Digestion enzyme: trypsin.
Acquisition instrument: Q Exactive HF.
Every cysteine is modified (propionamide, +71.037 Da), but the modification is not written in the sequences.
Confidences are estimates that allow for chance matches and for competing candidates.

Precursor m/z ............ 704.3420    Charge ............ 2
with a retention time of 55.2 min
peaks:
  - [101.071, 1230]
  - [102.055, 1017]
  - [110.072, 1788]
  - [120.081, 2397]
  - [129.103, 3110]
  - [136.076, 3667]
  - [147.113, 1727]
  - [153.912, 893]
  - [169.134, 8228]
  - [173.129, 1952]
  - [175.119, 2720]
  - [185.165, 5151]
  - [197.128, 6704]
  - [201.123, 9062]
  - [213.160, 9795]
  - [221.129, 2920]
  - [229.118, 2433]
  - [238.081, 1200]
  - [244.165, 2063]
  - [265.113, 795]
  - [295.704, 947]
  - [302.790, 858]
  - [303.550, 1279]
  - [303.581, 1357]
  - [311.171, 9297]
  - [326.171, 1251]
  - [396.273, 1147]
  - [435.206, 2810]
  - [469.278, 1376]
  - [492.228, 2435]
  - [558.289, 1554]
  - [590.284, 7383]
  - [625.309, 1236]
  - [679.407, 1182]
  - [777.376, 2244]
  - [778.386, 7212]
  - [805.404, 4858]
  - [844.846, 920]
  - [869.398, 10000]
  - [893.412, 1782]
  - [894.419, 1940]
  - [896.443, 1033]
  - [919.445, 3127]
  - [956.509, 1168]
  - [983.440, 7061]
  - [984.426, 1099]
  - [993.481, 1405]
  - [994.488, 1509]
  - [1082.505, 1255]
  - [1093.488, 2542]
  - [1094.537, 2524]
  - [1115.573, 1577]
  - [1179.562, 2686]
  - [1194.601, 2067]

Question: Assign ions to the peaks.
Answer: y1 175.119, y4 625.309, y6 869.398, y6^2 435.206, y7 983.440, y7^2 492.228, y8 1082.505, y9 1179.562, y9^2 590.284, b2 229.118, b3 326.171, y6-CH4SO 805.404, y7-CH4SO 919.445, y9-CH4SO^2 558.289, b8-CH4SO 893.412, a2 201.123, internal PVN 311.171, Imm-Y 136.076, b8-CH4SO+i 894.419

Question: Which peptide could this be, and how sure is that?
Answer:
  DIPVNPM[Oxidation]CIYR | secure, 99%

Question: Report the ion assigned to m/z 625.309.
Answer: m/z 625.309 corresponds to y4, i.e. the last 4 residues (CIYR), charge 1+.

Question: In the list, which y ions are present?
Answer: y1, y4, y6, y7, y8 and y9.